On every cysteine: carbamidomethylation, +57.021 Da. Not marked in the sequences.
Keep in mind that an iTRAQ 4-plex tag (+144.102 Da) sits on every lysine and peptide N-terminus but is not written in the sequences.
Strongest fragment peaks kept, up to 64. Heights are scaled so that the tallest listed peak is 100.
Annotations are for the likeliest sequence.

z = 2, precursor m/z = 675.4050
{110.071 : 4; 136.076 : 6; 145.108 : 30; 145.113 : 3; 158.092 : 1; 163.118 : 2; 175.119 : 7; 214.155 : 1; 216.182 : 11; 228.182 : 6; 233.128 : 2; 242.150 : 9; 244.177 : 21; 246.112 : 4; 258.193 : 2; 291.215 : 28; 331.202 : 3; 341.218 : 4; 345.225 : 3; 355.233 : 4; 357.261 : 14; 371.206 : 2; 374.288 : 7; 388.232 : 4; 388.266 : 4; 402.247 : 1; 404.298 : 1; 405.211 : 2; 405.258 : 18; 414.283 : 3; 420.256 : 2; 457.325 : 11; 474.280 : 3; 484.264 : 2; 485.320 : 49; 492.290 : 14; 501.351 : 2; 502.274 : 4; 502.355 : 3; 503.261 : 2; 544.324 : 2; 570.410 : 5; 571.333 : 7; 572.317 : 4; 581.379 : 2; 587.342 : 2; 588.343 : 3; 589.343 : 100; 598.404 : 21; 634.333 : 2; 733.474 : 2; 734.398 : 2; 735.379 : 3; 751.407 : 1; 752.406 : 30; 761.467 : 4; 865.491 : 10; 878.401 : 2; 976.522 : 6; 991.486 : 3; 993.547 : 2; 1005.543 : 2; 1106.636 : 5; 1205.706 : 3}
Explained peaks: 136.076 [imm(Y)]; 145.108 [cleaved tag]; 214.155 [int LQ-28]; 216.182 [a1]; 242.150 [int LQ]; 244.177 [b1]; 291.215 [y1]; 355.233 [int LQL]; 357.261 [b2]; 388.232 [y2-17]; 405.211 [int QLY]; 405.258 [y2]; 457.325 [a3]; 474.280 [y3-18]; 485.320 [b3]; 492.290 [y3]; 570.410 [a4]; 571.333 [y4-18]; 572.317 [y4-17]; 581.379 [b4-17]; 589.343 [y4]; 598.404 [b4]; 733.474 [a5]; 734.398 [y5-18]; 735.379 [y5-17]; 752.406 [y5]; 761.467 [b5]; 865.491 [y6]; 976.522 [y7-17]; 993.547 [y7]; 1106.636 [y8]
Shortlist:
- VLQLYPSNK (99%)
Chemical formula: C57[13C]6H104N14[15N]2O16
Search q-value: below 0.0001
Protein match: Peptidyl-prolyl cis-trans isomerase FKBP4 (Fkbp4, P30416)
Residues: 379-387
Taxon: Mus musculus
Neutral mass: 1348.795 Da

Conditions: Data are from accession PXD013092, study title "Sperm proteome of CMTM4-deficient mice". Sampled organism(s): Mus musculus. Sample details: material: sperm; itraq mix: Cmtm4 knockout and wild type. Proteolysis: trypsin. Instrument for these spectra: Q Exactive.